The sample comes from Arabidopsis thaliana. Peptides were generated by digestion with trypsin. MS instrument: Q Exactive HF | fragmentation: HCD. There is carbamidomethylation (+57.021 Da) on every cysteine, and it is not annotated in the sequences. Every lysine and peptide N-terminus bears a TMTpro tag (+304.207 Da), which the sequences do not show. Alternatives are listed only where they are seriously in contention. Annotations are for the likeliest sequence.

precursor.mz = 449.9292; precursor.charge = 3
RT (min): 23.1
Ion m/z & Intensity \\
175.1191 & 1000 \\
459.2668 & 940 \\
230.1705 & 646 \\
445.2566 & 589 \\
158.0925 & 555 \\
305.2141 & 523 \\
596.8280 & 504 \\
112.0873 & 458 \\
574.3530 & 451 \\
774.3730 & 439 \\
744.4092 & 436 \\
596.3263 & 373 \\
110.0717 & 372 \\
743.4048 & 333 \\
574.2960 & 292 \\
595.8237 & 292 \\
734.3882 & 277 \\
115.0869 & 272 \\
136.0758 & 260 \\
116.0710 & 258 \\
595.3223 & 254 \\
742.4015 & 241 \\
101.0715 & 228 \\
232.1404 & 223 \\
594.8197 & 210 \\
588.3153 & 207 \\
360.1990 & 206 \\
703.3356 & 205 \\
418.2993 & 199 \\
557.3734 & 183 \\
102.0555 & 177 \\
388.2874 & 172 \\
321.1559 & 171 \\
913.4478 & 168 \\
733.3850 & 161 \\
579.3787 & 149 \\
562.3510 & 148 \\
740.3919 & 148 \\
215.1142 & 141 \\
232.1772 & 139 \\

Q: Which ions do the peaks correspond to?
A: immonium Q at 101.0715 | immonium E at 102.0555 | immonium R-NH3 at 112.0873 | y1-NH3 at 158.0925 | y1 at 175.1191 | y2-NH3 at 215.1142 | y2 at 232.1404 | whole tag at 305.2141 | y3 at 360.1990 | b1 at 418.2993 | b5++ at 445.2566 | y4 at 459.2668 | b2-NH3 at 557.3734 | y5 at 574.2960 | y6 at 703.3356 | y7 at 774.3730 | y8-NH3 at 913.4478

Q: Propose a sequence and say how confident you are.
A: LRAEDVQGR (confidence 99%)